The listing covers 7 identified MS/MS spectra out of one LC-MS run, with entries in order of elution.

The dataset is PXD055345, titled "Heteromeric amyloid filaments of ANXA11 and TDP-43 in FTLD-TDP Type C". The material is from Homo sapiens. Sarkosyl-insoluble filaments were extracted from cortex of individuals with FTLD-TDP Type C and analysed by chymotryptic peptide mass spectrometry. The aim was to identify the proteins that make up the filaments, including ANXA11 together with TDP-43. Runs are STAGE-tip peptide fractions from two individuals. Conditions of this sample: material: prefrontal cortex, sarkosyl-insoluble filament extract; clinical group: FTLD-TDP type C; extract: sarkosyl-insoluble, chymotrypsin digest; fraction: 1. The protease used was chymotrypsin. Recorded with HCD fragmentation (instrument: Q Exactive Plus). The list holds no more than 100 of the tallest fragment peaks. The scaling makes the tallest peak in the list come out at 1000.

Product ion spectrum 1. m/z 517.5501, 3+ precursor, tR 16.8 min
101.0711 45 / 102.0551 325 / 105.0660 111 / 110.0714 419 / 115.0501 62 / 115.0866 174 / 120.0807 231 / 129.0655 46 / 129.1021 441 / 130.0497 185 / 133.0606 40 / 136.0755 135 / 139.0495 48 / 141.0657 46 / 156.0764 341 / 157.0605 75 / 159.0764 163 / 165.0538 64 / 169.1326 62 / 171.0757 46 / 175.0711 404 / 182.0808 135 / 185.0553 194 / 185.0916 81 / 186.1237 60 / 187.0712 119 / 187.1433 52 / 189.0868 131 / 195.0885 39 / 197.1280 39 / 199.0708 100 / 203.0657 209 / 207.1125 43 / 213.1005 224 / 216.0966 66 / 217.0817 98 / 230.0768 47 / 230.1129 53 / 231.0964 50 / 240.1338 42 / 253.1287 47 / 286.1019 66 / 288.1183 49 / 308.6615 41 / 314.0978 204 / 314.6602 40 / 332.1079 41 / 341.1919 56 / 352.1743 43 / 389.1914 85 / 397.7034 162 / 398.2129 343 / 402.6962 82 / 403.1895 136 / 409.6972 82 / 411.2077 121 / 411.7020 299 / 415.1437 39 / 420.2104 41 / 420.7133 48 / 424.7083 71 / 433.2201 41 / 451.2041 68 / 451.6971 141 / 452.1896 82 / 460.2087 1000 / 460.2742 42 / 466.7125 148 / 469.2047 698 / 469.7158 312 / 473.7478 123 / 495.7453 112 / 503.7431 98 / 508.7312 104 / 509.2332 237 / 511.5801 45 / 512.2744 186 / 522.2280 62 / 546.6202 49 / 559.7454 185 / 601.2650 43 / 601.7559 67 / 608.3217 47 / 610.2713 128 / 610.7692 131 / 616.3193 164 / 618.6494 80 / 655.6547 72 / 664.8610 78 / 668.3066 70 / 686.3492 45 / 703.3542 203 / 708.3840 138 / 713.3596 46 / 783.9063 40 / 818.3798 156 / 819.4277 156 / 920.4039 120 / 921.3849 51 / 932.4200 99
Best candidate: DSETGENDSFAGKGH, confident
Modified residues: none
Monoisotopic mass: 1549.6281 Da
Bond coverage: 11 of 14
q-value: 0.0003
Taxon: Homo sapiens
Measured neutral mass: 1549.628 Da
Peak annotations: 102.0551 is imm. E; 110.0714 is imm. H; 120.0807 is imm. F; 156.0764 is y1; 175.0711 is a2; 185.0553 is b2-H2O; 195.0885 is y2-H2O; 203.0657 is b2; 213.1005 is y2; 288.1183 is int ETG; 308.6615 is y6²⁺; 314.0978 is b3-H2O; 332.1079 is b3; 341.1919 is y3; 352.1743 is y7²⁺; 398.2129 is y4; 409.6972 is y8²⁺; 415.1437 is b4-H2O; 466.7125 is y9²⁺; 522.2280 is y10-H2O²⁺; 559.7454 is y11²⁺; 601.2650 is y12-H2O²⁺; 601.7559 is y12-NH3²⁺; 610.2713 is y12²⁺; 610.7692 is y12²⁺ M+1; 616.3193 is y6; 703.3542 is y7; 818.3798 is y8; 932.4200 is y9

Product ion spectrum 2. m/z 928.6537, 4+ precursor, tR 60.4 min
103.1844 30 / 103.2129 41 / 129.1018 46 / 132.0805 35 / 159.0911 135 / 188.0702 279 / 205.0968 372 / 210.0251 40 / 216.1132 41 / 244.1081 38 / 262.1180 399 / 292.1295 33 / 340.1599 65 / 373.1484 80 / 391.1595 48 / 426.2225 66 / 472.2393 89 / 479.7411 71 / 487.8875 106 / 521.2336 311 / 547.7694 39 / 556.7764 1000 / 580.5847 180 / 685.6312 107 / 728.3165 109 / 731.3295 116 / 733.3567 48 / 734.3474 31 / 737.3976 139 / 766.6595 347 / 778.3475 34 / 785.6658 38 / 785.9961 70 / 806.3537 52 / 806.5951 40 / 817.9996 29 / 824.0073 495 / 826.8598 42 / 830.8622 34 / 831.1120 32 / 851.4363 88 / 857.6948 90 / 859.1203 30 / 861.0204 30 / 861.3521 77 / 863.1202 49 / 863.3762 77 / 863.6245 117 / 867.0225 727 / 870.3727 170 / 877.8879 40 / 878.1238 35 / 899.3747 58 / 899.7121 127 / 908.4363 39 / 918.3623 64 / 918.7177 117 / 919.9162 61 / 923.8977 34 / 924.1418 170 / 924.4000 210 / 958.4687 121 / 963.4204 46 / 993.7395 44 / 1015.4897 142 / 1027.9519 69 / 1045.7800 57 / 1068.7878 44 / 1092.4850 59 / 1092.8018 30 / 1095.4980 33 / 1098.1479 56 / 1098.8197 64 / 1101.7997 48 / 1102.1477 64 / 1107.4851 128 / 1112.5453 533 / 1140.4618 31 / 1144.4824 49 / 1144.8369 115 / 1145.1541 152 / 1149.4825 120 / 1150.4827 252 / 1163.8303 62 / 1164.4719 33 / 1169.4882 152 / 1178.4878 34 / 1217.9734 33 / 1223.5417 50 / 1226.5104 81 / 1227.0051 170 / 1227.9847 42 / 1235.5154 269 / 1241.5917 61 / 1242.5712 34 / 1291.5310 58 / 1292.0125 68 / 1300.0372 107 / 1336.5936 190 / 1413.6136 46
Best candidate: GSEEGSRARMREDYDSVEQDGDEPGPQRSVEGW picked at isotope +1, probable
Modified residues: none
Monoisotopic mass: 3709.5935 Da
Bond coverage: 15 of 32
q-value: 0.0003
Taxon: Homo sapiens
Measured neutral mass: 3710.586 Da (M+1 peak)
Peak annotations: 159.0911 is imm. W; 205.0968 is y1; 244.1081 is y2-H2O; 262.1180 is y2; 373.1484 is y3-H2O; 391.1595 is y3; 479.7411 is y8²⁺; 487.8875 is b13³⁺; 547.7694 is y10-H2O²⁺; 556.7764 is y10²⁺; 580.5847 is b15³⁺; 685.6312 is b18³⁺; 728.3165 is b19³⁺; 731.3295 is b13²⁺; 733.3567 is y6; 766.6595 is b20³⁺; 785.6658 is b21³⁺; 785.9961 is b21³⁺ M+1; 824.0073 is b22³⁺; 867.0225 is b23³⁺; 870.3727 is b15²⁺; 899.3747 is b24³⁺; 899.7121 is b24³⁺ M+1; 923.8977 is parent-H2O⁴⁺; 924.1418 is parent-NH3⁴⁺; 924.4000 is parent-NH3⁴⁺ M+1; 958.4687 is y8; 963.4204 is b17²⁺; 1015.4897 is y9; 1027.9519 is b18²⁺; 1107.4851 is b30³⁺; 1112.5453 is y10; 1149.4825 is b20²⁺; 1226.5104 is b22-H2O²⁺; 1227.0051 is b22-NH3²⁺; 1235.5154 is b22²⁺; 1241.5917 is y11; 1300.0372 is b23²⁺

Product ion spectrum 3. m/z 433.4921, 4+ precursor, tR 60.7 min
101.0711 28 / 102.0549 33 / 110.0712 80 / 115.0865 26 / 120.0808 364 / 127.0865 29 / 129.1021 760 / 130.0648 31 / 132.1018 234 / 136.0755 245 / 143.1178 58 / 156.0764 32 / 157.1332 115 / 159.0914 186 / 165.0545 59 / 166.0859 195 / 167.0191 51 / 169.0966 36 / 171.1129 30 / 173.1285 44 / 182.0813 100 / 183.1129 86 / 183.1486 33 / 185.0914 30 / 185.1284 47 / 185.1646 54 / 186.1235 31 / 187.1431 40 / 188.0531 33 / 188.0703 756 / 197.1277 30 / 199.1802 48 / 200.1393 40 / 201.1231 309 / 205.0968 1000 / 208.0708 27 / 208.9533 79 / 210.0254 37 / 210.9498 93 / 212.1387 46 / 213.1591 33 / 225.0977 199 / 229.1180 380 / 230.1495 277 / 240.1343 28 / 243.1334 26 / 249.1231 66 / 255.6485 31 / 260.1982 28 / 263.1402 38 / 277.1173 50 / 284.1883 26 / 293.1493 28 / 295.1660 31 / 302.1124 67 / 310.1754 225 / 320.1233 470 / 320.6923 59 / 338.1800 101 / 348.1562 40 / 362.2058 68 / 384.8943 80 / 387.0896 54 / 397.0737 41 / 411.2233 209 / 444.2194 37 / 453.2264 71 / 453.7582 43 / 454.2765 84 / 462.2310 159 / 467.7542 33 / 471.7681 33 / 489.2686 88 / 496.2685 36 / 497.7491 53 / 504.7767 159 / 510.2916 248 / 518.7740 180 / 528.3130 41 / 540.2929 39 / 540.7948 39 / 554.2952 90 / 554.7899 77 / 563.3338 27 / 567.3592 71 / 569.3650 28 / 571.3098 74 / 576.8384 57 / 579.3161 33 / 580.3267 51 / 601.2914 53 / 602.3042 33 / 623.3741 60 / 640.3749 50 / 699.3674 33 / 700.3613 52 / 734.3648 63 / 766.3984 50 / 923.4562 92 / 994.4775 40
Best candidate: SHLKPSSEGLAIVTKY picked at isotope +1, confident
Modified residues: none
Monoisotopic mass: 1728.9410 Da
Bond coverage: 11 of 15
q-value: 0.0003
Taxon: Homo sapiens
Measured neutral mass: 1729.939 Da (M+1 peak)
Peak annotations: 102.0549 is imm. E; 110.0712 is imm. H; 136.0755 is imm. Y; 182.0813 is y1; 225.0977 is b2; 255.6485 is y4²⁺; 293.1493 is y2-NH3; 310.1754 is y2; 338.1800 is b3; 411.2233 is y3; 453.2264 is b9-H2O²⁺; 462.2310 is b9²⁺; 510.2916 is y4; 518.7740 is b10²⁺; 540.7948 is y10²⁺; 554.2952 is b11²⁺; 563.3338 is b5; 623.3741 is y5; 923.4562 is b9

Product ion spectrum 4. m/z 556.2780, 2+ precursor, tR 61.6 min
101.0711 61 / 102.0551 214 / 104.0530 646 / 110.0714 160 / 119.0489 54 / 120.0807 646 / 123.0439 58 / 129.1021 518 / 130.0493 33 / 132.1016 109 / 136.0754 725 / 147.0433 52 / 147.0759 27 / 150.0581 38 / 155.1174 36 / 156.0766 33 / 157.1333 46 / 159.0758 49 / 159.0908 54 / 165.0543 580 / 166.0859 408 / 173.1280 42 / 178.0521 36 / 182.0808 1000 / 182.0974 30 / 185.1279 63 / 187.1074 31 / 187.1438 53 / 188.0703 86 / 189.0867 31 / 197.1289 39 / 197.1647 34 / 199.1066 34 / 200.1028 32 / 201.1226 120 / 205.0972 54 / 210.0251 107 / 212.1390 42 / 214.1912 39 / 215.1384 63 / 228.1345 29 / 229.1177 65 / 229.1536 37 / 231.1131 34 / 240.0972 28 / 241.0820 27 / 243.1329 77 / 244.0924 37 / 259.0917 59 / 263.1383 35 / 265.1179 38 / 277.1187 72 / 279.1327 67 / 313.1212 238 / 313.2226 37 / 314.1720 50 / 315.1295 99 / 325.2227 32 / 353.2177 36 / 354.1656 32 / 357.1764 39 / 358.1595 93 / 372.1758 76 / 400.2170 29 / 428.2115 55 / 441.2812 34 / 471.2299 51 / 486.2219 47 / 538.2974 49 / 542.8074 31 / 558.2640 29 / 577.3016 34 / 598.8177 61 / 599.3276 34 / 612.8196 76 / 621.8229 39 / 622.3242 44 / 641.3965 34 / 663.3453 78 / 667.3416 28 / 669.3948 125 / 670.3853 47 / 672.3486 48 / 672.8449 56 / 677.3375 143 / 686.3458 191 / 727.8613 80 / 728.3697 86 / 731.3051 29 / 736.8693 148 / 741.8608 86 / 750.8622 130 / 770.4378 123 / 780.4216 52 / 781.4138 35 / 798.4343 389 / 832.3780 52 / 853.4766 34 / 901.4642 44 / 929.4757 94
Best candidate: KIAQDLEMY picked at isotope +1, confident
Modified residues: none
Monoisotopic mass: 1109.5427 Da
Bond coverage: 5 of 8
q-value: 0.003
Measured neutral mass: 1110.541 Da (M+1 peak)
Peak annotations: 101.0711 is imm. Q; 102.0551 is imm. E; 104.0530 is imm. M; 136.0754 is imm. Y; 182.0808 is y1; 212.1390 is b4-H2O²⁺; 214.1912 is a2; 313.1212 is y2; 313.2226 is b3; 315.1295 is int AQD; 357.1764 is int QDL; 358.1595 is int DLE; 428.2115 is int IAQD; 441.2812 is b4; 486.2219 is int QDLE; 538.2974 is b5-H2O; 641.3965 is a6; 669.3948 is b6; 770.4378 is a7; 780.4216 is b7-H2O; 781.4138 is b7-NH3; 798.4343 is b7; 929.4757 is b8

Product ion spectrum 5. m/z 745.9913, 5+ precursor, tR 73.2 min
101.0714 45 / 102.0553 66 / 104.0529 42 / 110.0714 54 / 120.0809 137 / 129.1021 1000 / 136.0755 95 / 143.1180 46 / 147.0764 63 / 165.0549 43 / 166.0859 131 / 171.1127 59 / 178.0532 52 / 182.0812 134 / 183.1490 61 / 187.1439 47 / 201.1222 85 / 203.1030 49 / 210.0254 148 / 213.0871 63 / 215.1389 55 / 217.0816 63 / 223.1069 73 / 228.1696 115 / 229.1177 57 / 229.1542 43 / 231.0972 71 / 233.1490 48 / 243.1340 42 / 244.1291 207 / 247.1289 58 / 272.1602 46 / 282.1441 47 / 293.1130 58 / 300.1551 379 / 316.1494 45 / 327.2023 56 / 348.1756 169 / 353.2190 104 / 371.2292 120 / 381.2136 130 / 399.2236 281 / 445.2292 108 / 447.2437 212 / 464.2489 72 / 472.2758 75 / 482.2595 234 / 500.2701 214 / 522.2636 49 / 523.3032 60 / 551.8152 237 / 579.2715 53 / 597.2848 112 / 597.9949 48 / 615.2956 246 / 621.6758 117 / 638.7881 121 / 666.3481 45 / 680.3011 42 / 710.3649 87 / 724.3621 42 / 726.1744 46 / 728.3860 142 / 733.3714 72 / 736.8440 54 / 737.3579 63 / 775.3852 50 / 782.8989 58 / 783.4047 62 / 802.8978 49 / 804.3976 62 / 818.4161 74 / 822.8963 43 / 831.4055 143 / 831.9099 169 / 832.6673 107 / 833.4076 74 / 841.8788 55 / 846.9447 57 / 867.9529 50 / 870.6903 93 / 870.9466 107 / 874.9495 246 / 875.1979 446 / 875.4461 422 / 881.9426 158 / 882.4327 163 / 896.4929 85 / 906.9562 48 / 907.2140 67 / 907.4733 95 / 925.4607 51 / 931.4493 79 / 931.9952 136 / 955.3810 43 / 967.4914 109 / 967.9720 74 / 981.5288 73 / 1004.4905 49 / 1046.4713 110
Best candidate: VKGIIDSTHTEQRQVVAVTGDGTNDGPALKKADVGF picked at isotope +2, probable
Modified residues: none
Monoisotopic mass: 3722.9228 Da
Bond coverage: 12 of 35
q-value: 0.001
Taxon: Homo sapiens
Measured neutral mass: 3724.920 Da (M+2 peak)
Peak annotations: 101.0714 is imm. Q; 102.0553 is imm. E; 110.0714 is imm. H; 120.0809 is imm. F; 166.0859 is y1; 223.1069 is y2; 228.1696 is b2; 399.2236 is b8-NH3²⁺; 523.3032 is y10²⁺; 551.8152 is y11²⁺; 597.9949 is b16³⁺; 621.6758 is b17³⁺; 666.3481 is y13²⁺; 802.8978 is y16²⁺; 822.8963 is y17-NH3²⁺; 831.4055 is y17²⁺; 831.9099 is y17²⁺ M+1; 846.9447 is b15²⁺; 881.9426 is y18²⁺; 896.4929 is b16²⁺; 931.9952 is b17²⁺; 981.5288 is b18²⁺

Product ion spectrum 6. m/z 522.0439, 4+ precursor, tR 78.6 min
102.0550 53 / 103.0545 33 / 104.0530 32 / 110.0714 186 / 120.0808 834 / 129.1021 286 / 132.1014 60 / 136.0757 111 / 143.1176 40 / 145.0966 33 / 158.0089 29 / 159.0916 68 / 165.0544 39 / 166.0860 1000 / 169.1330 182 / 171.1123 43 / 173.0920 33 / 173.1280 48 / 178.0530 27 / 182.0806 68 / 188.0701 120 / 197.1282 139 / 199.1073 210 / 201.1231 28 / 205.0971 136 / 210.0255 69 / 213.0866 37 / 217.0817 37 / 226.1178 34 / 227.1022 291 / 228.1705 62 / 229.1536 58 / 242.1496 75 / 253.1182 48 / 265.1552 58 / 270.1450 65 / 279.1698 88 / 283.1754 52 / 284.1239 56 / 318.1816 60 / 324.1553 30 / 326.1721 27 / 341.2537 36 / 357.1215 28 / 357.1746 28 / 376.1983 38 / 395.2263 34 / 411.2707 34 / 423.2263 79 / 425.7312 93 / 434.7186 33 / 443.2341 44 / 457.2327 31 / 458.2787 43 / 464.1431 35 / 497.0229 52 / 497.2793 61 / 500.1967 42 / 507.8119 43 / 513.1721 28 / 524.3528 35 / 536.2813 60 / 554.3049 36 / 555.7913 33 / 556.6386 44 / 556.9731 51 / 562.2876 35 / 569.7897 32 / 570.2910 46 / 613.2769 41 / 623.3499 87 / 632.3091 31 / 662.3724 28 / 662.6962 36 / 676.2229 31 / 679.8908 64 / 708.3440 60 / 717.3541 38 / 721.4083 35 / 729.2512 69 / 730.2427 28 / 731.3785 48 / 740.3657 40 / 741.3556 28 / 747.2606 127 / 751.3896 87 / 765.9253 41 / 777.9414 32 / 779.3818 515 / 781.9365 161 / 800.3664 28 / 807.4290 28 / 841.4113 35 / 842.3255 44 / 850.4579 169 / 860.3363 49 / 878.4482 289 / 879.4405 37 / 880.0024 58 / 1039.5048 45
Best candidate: VPEPVPGKKLPTTGEVHIW picked at isotope +1, confident
Modified residues: none
Monoisotopic mass: 2083.1466 Da
Bond coverage: 11 of 18
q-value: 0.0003
Taxon: Homo sapiens
Measured neutral mass: 2084.146 Da (M+1 peak)
Peak annotations: 102.0550 is imm. E; 110.0714 is imm. H; 159.0916 is imm. W; 169.1330 is a2; 197.1282 is b2; 205.0971 is y1; 318.1816 is y2; 326.1721 is b3; 395.2263 is a4; 423.2263 is b4; 497.0229 is y18⁴⁺; 554.3049 is y4; 662.3724 is y18³⁺; 740.3657 is y6; 765.9253 is b15²⁺; 781.9365 is y14²⁺; 841.4113 is y7; 880.0024 is y16²⁺; 1039.5048 is y9

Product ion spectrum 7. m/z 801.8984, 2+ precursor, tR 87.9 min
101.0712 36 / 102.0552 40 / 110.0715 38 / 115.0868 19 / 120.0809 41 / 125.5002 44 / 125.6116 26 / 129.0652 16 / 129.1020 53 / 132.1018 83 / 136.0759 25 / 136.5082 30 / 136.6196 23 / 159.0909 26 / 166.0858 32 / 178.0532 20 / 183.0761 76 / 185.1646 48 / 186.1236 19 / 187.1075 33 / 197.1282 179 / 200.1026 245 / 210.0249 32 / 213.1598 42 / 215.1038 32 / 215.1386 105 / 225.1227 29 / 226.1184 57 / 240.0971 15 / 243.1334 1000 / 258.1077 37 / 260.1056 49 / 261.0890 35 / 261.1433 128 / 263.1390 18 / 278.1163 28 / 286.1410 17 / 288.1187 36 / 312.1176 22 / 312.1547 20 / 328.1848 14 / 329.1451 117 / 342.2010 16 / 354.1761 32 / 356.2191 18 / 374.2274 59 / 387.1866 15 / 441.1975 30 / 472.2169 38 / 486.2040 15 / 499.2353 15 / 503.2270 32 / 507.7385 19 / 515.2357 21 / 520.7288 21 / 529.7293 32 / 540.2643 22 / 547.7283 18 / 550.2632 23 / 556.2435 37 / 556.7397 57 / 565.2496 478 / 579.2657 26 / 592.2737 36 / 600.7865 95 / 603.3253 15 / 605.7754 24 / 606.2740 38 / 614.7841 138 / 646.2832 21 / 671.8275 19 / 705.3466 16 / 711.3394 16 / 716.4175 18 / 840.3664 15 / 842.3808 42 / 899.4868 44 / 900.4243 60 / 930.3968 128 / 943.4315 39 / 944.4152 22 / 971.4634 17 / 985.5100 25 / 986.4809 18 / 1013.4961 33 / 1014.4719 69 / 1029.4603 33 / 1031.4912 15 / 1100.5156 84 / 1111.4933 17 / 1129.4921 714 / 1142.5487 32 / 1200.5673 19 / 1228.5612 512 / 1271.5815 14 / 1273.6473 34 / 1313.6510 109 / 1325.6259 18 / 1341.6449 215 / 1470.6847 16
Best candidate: AQEPREMTADVIEL picked at isotope +1, confident
Modified residues: none
Monoisotopic mass: 1600.7767 Da
Bond coverage: 10 of 13
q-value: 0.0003
Taxon: Homo sapiens
Measured neutral mass: 1601.782 Da (M+1 peak)
Peak annotations: 101.0712 is imm. Q; 102.0552 is imm. E; 132.1018 is y1; 183.0761 is b2-NH3; 185.1646 is int VI-CO; 187.1075 is int DV-CO; 200.1026 is b2; 213.1598 is int VI; 215.1038 is int DV; 240.0971 is int QE-H2O; 243.1334 is y2-H2O; 258.1077 is int QE; 261.0890 is int EM; 261.1433 is y2; 286.1410 is int ADV; 288.1187 is int TAD; 312.1176 is b3-NH3; 328.1848 is int DVI; 329.1451 is b3; 342.2010 is int VIE; 356.2191 is y3-H2O; 374.2274 is y3; 387.1866 is int TADV; 472.2169 is b8²⁺; 507.7385 is b9²⁺; 556.2435 is b10-H2O²⁺; 556.7397 is b10-NH3²⁺; 565.2496 is b10²⁺; 605.7754 is b11-H2O²⁺; 606.2740 is b11-NH3²⁺; 614.7841 is b11²⁺; 711.3394 is b6; 842.3808 is b7; 943.4315 is b8; 1014.4719 is b9; 1129.4921 is b10; 1200.5673 is a11; 1228.5612 is b11; 1273.6473 is y11; 1313.6510 is a12; 1341.6449 is b12; 1470.6847 is b13